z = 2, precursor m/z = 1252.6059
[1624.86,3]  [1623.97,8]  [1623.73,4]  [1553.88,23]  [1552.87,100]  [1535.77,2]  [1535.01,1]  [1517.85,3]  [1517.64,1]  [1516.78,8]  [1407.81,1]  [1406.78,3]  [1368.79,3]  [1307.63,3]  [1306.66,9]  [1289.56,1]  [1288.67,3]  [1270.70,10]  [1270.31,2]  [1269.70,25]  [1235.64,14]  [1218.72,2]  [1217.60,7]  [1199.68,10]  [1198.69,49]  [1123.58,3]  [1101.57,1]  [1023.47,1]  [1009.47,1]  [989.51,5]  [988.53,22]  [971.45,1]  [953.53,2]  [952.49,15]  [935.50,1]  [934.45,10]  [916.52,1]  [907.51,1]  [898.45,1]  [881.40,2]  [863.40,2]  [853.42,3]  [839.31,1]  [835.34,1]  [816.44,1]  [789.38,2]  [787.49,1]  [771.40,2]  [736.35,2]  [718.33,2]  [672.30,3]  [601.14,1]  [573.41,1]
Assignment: VYSESSDLAPSVAPLPSNAEDLDK
Estimated confidence: 0.90
Next best: none
Modifications: none
Formula: C108H170N26O42
Backbone bonds with an ion: 7 of 23
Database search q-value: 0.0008
Neutral mass: 2503.197 Da
Stretches of unproven order: V1-L8, P10-S11, P16-K24
Assignments: y(6)-H2O at 672.30 | a(8) at 853.42 | b(8)-H2O at 863.40 | b(8) at 881.40 | b(9)-H2O at 934.45 | b(9)-H2O M+1 at 935.50 | b(9) at 952.49 | b(9) M+1 at 953.53 | y(9) at 988.53 | y(9) M+1 at 989.51 | y(10) at 1101.57 | y(11) at 1198.69 | y(11) M+1 at 1199.68 | b(12)-H2O at 1217.60 | b(12)-H2O M+1 at 1218.72 | b(12) at 1235.64 | y(12) at 1269.70 | b(13)-H2O at 1288.67 | b(13)-H2O M+1 at 1289.56 | b(13) at 1306.66 | b(13) M+1 at 1307.63 | y(13) at 1368.79 | b(15) at 1516.78 | b(15) M+1 at 1517.64 | y(15)-NH3 at 1535.77 | y(15) at 1552.87 | y(15) M+1 at 1553.88 | y(16) at 1623.97 | y(16) M+1 at 1624.86

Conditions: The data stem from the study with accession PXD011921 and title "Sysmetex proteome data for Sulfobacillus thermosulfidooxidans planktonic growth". The sample: organism: Sulfobacillus thermosulfidooxidans; strain: DSM 9293; genome: GCF_900176145.1; material: planktonic cells. Proteolysis was carried out with trypsin. Source instrument: LTQ Orbitrap Elite. Fragments were measured at unit resolution, so match them within 0.5 m/z.